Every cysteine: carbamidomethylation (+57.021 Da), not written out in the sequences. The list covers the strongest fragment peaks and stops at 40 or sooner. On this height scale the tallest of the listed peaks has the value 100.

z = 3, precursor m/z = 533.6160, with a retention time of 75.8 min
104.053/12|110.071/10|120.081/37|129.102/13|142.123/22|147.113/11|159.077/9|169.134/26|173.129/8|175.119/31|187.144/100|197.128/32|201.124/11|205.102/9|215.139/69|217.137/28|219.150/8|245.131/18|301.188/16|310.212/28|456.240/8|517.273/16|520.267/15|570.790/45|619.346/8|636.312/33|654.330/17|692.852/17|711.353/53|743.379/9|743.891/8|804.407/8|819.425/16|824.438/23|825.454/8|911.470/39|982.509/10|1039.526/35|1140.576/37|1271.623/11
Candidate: ITLMTGASLGHNLDR
Confidence: very strong, 99%
Mods: none; Calculated mass: 1597.8246 Da; Explained intensity: 79%; Bond coverage: 12 of 14; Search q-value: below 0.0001; Order not fixed by the main ion series: N12-D14
Annotated peaks: 104.053 (imm M), 110.071 (imm H), 159.077 (int. TG), 173.129 (int. SL-CO), 175.119 (y1+), 187.144 (a2+), 197.128 (b2-H2O+), 201.124 (int. SL), 215.139 (b2+), 217.137 (int. LM-CO), 245.131 (int. LM), 310.212 (b3-H2O+), 456.240 (y8++), 517.273 (y4+), 520.267 (y10++), 570.790 (y11++), 636.312 (y12++), 654.330 (y5+), 692.852 (y13++), 711.353 (y6+), 743.379 (y14++), 824.438 (y7+), 911.470 (y8+), 982.509 (y9+), 1039.526 (y10+), 1140.576 (y11+), 1271.623 (y12+)

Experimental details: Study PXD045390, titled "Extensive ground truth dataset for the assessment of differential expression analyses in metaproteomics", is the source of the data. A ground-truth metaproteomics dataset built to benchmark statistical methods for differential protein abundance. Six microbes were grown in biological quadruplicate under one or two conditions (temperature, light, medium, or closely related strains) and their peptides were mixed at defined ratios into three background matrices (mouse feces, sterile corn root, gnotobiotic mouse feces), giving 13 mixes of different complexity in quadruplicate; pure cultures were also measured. Peptides were produced with trypsin as the protease. Fragment spectra were generated by HCD and measured on Orbitrap Exploris 480.